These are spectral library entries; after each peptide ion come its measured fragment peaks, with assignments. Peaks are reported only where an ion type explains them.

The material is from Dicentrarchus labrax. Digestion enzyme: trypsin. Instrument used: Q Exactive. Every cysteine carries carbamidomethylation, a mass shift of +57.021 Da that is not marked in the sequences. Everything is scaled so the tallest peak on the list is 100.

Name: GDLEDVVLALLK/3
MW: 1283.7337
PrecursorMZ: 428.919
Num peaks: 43
129.102 30 y1-H2O
130.086 21 y1-NH3
145.061 13 a2
147.113 42 y1
157.133 20 internal LA-CO
173.056 15 b2
185.129 53 internal LA
185.165 10 internal VL-CO
187.108 13 internal DV-CO
201.123 12 internal DL-CO
213.160 7 internal VL
215.103 9 internal DV
215.139 18 internal LE-CO
227.066 5 internal ED-H2O
229.118 7 internal DL
242.186 8 y2-H2O
243.134 24 internal LE
245.077 8 internal ED
260.197 57 y2
284.197 15 internal VLA
286.140 18 b3
298.212 55 internal LAL
314.171 5 internal DVV
326.134 5 internal EDV-H2O
340.150 4 internal DLE-H2O
344.146 8 internal EDV
358.161 34 internal DLE
373.281 34 y3
397.171 5 b4-H2O
397.280 10 internal VLAL
411.297 7 internal LALL
415.183 8 b4
444.318 75 y4
457.228 6 internal LEDV
473.187 5 internal DLED
512.199 12 b5-H2O
530.210 17 b5
557.402 100 y5
601.282 6 a6
611.266 10 b6-H2O
629.278 20 b6
656.470 24 y6
870.561 5 y8
Match confidence: 99%

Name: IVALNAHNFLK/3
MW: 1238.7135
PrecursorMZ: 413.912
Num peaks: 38
86.097 100 Imm-L/I
87.056 2 Imm-N
110.072 5 Imm-H
120.081 4 Imm-F
129.102 9 y1-H2O
130.086 7 y1-NH3
143.118 6 internal VA-CO
147.113 10 y1
157.134 19 internal AL-CO
171.113 5 internal VA
185.129 5 internal AL
185.165 26 a2
209.103 1 internal AH
213.160 4 b2
228.134 3 internal LN
252.109 2 internal HN
260.197 3 y2
262.118 1 internal NF
284.197 1 b3
299.172 3 internal ALN
323.146 3 internal NAH
329.686 1 y5++
399.178 2 internal HNF
407.266 1 y3
422.227 4 y7++
437.189 2 internal NAHN
470.215 2 internal AHNF
478.770 3 y8++
504.282 1 y4-NH3
512.262 1 internal HNFL
514.288 4 y9++
521.309 5 y4
563.822 1 y10++
658.367 6 y5
729.403 6 y6
826.420 2 y7-NH3
843.447 9 y7
956.532 3 y8
Match confidence: 99%

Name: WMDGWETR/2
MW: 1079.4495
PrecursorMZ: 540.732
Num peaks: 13
84.045 17 Imm-E-H2O
102.055 7 Imm-E
104.053 15 Imm-M
158.092 5 y1-NH3
159.092 100 Imm-W
175.119 15 y1
276.166 35 y2
290.132 23 a2
405.209 19 y3
591.288 5 y4
648.309 42 y5
763.336 52 y6
894.377 20 y7
Match confidence: 99%

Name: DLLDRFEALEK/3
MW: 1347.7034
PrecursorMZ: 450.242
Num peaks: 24
101.108 1 Imm-K
102.055 10 Imm-E
120.081 5 Imm-F
129.102 20 y1-H2O
130.086 20 y1-NH3
147.113 23 y1
157.134 2 internal AL-CO
185.128 1 internal AL
201.123 100 a2
229.118 10 b2
258.145 15 y2-H2O
276.155 7 y2
385.220 2 internal LDR
389.239 3 y3
433.220 1 internal RFE
446.748 4 y7++
460.277 5 y4
504.261 12 y8++
548.246 3 internal DRFE
551.797 1 y9-H2O++
552.299 1 y9-H2O++ M+1
560.803 28 y9++
617.341 3 y10++
736.389 2 y6
Match confidence: 99%

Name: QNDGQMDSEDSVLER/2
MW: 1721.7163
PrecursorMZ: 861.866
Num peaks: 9
175.119 48 y1
226.082 30 b2-NH3
243.108 29 b2
415.157 35 b4
718.370 56 y6
852.861 51 p-H2O++
934.448 80 y8
1049.472 42 y9
1180.514 100 y10
Match confidence: 99%

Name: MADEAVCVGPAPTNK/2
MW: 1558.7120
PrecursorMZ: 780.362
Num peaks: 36
129.102 10 y1-H2O
175.090 21 a2
187.071 14 internal AD
201.087 9 internal EA
203.085 16 b2
232.111 5 internal VC-CO
244.129 6 y2-NH3
245.076 30 internal DE
260.107 7 internal VC
261.156 15 y2
295.139 6 internal PTN-H2O
300.155 6 internal EAV
313.150 8 internal PTN
316.114 55 internal ADE
318.112 35 b3
387.151 23 internal ADEA
415.181 7 internal DEAV
419.158 5 a4
441.245 22 y4-H2O
442.230 9 y4-NH3
447.155 7 b4
459.256 100 y4
490.199 7 a5
518.191 19 b5
530.292 5 y5
617.260 7 b6
627.345 23 y6
666.358 7 y7-H2O
684.367 92 y7
777.289 5 b7
783.432 25 y8
943.465 73 y9
1042.532 27 y10
1113.572 8 y11
1114.578 8 y11 M+1
1357.646 7 y13
Match confidence: 99%